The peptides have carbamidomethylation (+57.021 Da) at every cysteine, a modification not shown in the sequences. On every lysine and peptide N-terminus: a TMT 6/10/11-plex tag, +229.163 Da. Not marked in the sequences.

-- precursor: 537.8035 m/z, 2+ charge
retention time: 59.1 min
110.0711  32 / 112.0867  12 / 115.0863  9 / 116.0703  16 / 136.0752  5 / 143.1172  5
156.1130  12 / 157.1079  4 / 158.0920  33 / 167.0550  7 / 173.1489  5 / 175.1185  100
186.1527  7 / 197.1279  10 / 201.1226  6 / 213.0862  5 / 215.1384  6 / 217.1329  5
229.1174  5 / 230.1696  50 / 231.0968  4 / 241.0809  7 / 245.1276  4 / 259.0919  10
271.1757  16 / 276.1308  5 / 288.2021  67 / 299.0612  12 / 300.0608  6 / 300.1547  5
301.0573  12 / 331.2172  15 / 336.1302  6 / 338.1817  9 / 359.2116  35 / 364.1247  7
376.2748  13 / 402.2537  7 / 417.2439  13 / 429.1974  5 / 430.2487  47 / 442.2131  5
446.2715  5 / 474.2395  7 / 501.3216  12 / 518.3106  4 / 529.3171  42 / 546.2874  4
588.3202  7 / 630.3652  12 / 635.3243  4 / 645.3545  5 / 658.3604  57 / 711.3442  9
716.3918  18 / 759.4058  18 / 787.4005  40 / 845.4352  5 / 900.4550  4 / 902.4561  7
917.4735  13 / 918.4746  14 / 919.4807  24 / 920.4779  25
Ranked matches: {"EAVEEIR": "99%"}
Modifications: only the fixed ones
Precursor error: +0.4 ppm
Share of listed intensity explained: 66%
Bonds covered: 6 of 6
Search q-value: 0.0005
Protein's organism: Homo sapiens
Precursor neutral mass: 1073.592 Da
Residues whose order the peaks leave open: none
Interpreted peaks: imm. R-NH3 at 112.0867, y1-H2O at 157.1079, y1-NH3 at 158.0920, y1 at 175.1185, internal VE-CO at 201.1226, internal VE at 229.1174, intact tag at 230.1696, internal EE-CO at 231.0968, internal EE-H2O at 241.0809, internal EE at 259.0919, y2-NH3 at 271.1757, y2 at 288.2021, internal AVE at 300.1547, a1 at 331.2172, b1 at 359.2116, a2 at 402.2537, y3 at 417.2439, internal AVEE at 429.1974, b2 at 430.2487, a3 at 501.3216, b3 at 529.3171, y4 at 546.2874, a4 at 630.3652, y5 at 645.3545, b4 at 658.3604, y6 at 716.3918, a5 at 759.4058, b5 at 787.4005

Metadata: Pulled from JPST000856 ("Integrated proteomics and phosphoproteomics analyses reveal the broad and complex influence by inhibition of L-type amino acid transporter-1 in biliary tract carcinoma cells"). The sample was taken from Homo sapiens. Conditions of this sample: strain: KKU-055; material: biliary tract cancer cells; extract: whole proteome. Protein digestion was performed with trypsin. Analysis was carried out on Q Exactive.